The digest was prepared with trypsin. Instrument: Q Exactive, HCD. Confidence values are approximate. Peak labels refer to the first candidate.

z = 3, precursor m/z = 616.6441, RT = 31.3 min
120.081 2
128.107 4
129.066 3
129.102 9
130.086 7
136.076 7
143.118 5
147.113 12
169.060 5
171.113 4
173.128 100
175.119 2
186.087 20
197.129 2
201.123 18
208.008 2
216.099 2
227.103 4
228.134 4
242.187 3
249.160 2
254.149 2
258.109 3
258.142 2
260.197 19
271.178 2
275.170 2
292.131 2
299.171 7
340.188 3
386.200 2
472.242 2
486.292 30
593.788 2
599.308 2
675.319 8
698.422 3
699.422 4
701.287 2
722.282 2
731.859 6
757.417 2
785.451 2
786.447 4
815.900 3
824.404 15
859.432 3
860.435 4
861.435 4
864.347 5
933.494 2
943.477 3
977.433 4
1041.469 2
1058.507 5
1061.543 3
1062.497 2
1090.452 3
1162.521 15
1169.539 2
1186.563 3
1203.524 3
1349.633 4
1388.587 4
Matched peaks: 173.128: a2, 486.292: y4, 186.087: GQ internal, 260.197: y2, 201.123: b2, 824.404: y14++, 147.113: y1, 129.102: y1-H2O, 675.319: y11++, 136.076: imm Y, 299.171: IGQ internal, 130.086: y1-NH3, 731.859: y12++, 143.118: IG-CO internal, 1058.507: y9, 171.113: IG internal, 1349.633: y11, 227.103: PE internal, 340.188: PEL internal, 1186.563: y10, 943.477: y8, 815.900: y14-NH3++, 242.187: y2-H2O, 757.417: y6, 292.131: YQ internal, 386.200: b4, 593.788: y10++, 258.142: b3, 1041.469: y9-NH3, 1169.539: y10-NH3, 472.242: y8++
Interpretation: SIGQIYQDADRDPELK
How sure: 99%
Close rivals: n/a
PTMs: none; Error: +2.4 ppm; Matched intensity: 75%; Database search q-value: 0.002; From protein: Uncharacterized protein (BJF96_g1840, A0A2J8DXG3); Protein's organism: Verticillium dahliae; Observed mass: 1846.910 Da; Termini: one end was not made by the enzyme; Order not shown by the fragments: S1-I2, A9-D10, R11-D12, P13-E14